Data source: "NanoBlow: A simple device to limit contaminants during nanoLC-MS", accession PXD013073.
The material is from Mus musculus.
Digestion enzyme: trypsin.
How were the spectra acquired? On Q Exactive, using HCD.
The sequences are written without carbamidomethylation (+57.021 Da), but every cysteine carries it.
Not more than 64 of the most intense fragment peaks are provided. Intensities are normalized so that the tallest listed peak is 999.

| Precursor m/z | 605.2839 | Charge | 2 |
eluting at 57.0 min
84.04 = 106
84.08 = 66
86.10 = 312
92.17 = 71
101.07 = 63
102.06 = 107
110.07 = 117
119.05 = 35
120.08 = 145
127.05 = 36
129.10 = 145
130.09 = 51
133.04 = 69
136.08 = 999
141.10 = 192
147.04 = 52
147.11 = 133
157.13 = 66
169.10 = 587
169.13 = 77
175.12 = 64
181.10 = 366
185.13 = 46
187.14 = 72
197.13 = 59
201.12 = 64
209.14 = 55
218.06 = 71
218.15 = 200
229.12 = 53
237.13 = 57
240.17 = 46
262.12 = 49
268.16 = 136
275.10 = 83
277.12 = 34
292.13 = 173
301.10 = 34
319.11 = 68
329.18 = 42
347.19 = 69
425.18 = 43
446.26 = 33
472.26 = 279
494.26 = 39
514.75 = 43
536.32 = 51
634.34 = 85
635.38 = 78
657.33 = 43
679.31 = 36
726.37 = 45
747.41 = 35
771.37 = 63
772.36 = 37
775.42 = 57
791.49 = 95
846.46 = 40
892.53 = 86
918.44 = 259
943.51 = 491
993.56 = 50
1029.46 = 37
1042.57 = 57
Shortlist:
* YQFNYFEAK [99%]
Modified residues: none | Chemical formula: C59H76N12O16 | Mass error: +2.5 ppm | Protein match: Hyaluronan and proteoglycan link protein 2 (Hapln2, Q9ESM3) | Species: Mus musculus
Peak annotations: 147.11 y1 +K, 218.15 y2 +A, 347.19 y3 +E, 494.26 y4 +F, 657.33 y5 +Y, 771.37 y6 +N, 918.44 y7 +F, 292.13 b2 +YQ, 129.10 y1-H2O, 130.09 y1-NH3, 201.12 y2-NH3, 329.18 y3-H2O, 514.75 y8-H2O++, 275.10 b2-NH3, 425.18 int. FNY, 84.04 Imm-E-H2O, 84.08 Imm-K-NH3, 101.07 Imm-Q, 102.06 Imm-E, 120.08 Imm-F, 136.08 Imm-Y
Probably mixed in: APVPASELLDAK [z=2] - 169.10 b2, 268.16 b3, 446.26 y4, 775.42 y7, 846.46 y8, 943.51 y9, 1042.57 y10